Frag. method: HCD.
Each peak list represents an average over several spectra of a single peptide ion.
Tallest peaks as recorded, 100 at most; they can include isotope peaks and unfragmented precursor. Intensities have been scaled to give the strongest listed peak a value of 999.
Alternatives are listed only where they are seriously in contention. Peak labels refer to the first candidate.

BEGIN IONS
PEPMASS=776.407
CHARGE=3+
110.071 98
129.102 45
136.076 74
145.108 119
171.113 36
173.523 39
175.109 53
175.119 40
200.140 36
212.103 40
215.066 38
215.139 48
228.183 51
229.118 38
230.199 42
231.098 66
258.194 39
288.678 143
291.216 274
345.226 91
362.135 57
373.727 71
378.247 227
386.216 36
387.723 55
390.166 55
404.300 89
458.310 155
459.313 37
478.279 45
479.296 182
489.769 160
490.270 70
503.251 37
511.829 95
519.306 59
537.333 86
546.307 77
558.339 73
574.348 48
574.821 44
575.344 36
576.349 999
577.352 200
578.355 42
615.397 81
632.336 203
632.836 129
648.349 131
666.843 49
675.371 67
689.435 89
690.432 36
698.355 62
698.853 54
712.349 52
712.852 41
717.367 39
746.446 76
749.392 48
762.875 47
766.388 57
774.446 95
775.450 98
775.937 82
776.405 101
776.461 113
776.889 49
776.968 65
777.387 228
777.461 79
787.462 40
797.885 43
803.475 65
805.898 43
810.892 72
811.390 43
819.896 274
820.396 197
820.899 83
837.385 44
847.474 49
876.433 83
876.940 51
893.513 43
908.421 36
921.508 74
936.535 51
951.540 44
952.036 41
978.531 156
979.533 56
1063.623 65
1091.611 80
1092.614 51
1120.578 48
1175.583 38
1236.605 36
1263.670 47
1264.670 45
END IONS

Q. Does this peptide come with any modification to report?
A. Yes. What should be reported: an iTRAQ 4-plex tag on the N-terminus, carbamidomethylation on C11 and an iTRAQ 4-plex tag on K18.

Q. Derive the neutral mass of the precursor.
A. Subtract 1.00728 from the m/z and multiply the result by 3: 2326.199 Da.

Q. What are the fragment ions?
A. 136.08 -> Y immonium, 145.11 -> cleaved tag, 171.11 -> int. GI, 212.10 -> int. PN, 288.68 -> y4(2+), 291.22 -> y1, 378.25 -> y2, 387.72 -> b5(2+), 479.30 -> y3, 489.77 -> b7(2+), 490.27 -> b7(2+)+i, 546.31 -> b8(2+), 558.34 -> y4-H2O, 574.82 -> b9(2+), 576.35 -> y4, 577.35 -> y4+i, 578.36 -> y4+2i, 632.34 -> b10(2+), 632.84 -> b10(2+)+i, 675.37 -> b4, 689.44 -> y5, 690.43 -> y5+i, 712.35 -> b11(2+), 712.85 -> b11(2+)+i, 746.45 -> a5, 762.88 -> b12(2+), 774.45 -> b5, 776.41 -> parent(3+), 803.48 -> y6, 810.89 -> b13-H2O(2+), 811.39 -> b13-H2O(2+)+i, 819.90 -> b13(2+), 820.40 -> b13(2+)+i, 820.90 -> b13(2+)+2i, 876.43 -> b14(2+), 876.94 -> b14(2+)+i, 893.51 -> a6, 921.51 -> b6, 978.53 -> b7, 979.53 -> b7+i, 1063.62 -> a8, 1091.61 -> b8, 1092.61 -> b8+i, 1236.61 -> y10, 1263.67 -> b10, 1264.67 -> b10+i

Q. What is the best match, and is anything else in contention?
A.
1. (itraq4)-RYPNVFGIGDC(cam)TNLPTSK(itraq4)	0.99

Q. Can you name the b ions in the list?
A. b4, b5, b6, b7, b8, b9, b10, b11, b12, b13 and b14.

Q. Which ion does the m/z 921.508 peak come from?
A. The peak at m/z 921.508 comes from b6, that is, the first 6 residues (RYPNVF), charge 1+.

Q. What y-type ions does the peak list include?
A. y1, y2, y3, y4, y5, y6 and y10.